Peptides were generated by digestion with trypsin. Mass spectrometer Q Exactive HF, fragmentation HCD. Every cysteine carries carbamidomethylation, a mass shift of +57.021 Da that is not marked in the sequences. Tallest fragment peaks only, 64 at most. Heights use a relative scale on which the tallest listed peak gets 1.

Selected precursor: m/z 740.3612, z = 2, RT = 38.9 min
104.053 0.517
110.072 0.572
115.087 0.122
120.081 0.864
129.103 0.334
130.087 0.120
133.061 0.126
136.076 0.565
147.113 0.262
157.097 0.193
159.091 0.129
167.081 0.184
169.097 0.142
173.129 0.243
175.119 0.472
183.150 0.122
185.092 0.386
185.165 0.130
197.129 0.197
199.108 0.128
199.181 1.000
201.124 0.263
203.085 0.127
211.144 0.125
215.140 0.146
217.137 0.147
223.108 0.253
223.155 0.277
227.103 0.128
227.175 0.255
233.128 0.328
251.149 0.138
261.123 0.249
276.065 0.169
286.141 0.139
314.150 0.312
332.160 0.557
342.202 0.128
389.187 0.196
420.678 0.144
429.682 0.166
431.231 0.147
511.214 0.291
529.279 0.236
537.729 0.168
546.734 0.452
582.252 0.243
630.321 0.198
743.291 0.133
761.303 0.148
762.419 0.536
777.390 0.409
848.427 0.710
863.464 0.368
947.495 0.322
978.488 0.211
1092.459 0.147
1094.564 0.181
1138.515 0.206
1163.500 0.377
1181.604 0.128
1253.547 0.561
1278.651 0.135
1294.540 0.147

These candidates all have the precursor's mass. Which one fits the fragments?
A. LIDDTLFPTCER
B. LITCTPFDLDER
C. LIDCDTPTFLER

Chosen: C (LIDCDTPTFLER). b and y ions that find a matching peak: 5 for A, 3 for B and 8 for C.

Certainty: 0.99
Peak assignments: 120.081 [F immonium] | 175.119 [y1] | 199.181 [a2] | 227.175 [b2] | 342.202 [b3] | 762.419 [y6] | 863.464 [y7] | 978.488 [y8] | 1138.515 [y9] | 1253.547 [y10]